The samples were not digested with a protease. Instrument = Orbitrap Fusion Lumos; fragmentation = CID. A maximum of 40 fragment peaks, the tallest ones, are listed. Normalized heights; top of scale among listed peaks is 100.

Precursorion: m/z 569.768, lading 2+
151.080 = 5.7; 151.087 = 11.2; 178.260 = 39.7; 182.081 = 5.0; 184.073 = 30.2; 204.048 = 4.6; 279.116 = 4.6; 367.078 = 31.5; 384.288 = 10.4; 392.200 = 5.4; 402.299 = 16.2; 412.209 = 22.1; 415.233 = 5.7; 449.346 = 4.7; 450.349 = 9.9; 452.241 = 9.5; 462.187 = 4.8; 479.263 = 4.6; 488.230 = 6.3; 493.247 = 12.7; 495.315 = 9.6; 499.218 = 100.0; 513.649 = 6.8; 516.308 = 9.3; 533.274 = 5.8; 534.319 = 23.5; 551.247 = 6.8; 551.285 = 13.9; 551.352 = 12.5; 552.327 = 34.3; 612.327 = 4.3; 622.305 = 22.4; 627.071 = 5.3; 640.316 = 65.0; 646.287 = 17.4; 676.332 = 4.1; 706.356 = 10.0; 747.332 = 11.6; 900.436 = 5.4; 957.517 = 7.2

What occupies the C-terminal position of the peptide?
Tyrosine, written Y.

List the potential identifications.
#1 FMITFPYGY (confidence 0.99)

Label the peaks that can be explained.
m/z 182.081: y1
m/z 499.218: y4
m/z 646.287: y5
m/z 747.332: y6
m/z 279.116: b2
m/z 392.200: b3
m/z 493.247: b4
m/z 640.316: b5
m/z 900.436: b7
m/z 622.305: b5-H2O

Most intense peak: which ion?
m/z: 499.218 | Ion: y4 | Description: the last 4 residues (PYGY), charge 1+

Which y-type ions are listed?
y1, y4, y5 and y6.

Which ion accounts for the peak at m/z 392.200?
m/z 392.200 is identified as b3, representing the first 3 residues (FMI), charge 1+.